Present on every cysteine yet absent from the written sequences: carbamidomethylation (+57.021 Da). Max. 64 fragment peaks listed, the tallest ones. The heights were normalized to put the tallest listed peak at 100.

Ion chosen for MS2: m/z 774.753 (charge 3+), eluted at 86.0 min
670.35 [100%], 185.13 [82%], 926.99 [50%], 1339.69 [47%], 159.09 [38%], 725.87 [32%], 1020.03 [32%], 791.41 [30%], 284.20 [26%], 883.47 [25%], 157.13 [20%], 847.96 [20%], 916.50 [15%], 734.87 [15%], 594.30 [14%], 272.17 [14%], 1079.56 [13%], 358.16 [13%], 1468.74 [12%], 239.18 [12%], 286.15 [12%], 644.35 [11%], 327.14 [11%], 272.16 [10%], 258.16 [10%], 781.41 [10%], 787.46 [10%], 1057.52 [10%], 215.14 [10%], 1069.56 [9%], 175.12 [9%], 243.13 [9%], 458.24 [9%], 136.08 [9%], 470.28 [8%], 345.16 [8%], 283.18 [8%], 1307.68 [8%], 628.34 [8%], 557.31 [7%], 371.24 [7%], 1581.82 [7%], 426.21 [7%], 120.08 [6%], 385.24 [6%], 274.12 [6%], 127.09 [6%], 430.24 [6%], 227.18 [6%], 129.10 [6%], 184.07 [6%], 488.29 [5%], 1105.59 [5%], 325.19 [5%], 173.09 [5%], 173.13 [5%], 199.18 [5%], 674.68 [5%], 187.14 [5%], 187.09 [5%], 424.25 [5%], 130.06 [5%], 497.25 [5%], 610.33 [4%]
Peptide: IAVWSAIIEPGKEFHCIVPR
ID confidence: very high, 99%
Other possibilities: n/a
Monoisotopic mass: 2321.2354 Da | Cleavages seen: 14 of 19
Assigned peaks: 120.08 imm(F), 157.13 a(2), 159.09 imm(W), 175.12 y(1), 185.13 b(2), 199.18 II-CO internal, 215.14 IE-CO internal, 227.18 II internal, 243.13 IE internal, 258.16 VW-CO internal, 272.16 SAI internal, 272.17 y(2), 274.12 WS internal, 283.18 PGK internal, 284.20 b(3), 286.15 VW internal, 327.14 WSA-H2O internal, 345.16 WSA internal, 371.24 y(3), 385.24 SAII internal, 458.24 WSAI internal, 470.28 b(4), 557.31 b(5), 610.33 b(6)-H2O, 628.34 b(6), 644.35 y(5), 670.35 y(11)++, 725.87 y(12)-H2O++, 734.87 y(12)++, 781.41 y(6), 791.41 y(13)++, 847.96 y(14)++, 883.47 y(15)++, 926.99 y(16)++, 1020.03 y(17)++, 1057.52 y(8), 1069.56 y(18)++, 1339.69 y(11), 1468.74 y(12), 1581.82 y(13)

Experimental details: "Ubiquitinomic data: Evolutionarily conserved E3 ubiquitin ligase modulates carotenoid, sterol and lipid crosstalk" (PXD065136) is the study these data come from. The sample originates from Phaffia rhodozyma. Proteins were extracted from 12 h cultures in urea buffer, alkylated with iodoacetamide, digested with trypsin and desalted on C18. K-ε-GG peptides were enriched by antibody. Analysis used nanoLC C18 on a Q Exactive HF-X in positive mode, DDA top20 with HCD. Proteins were cut into peptides with trypsin. Peptides were fragmented with HCD and the spectra were recorded on Q Exactive HF-X.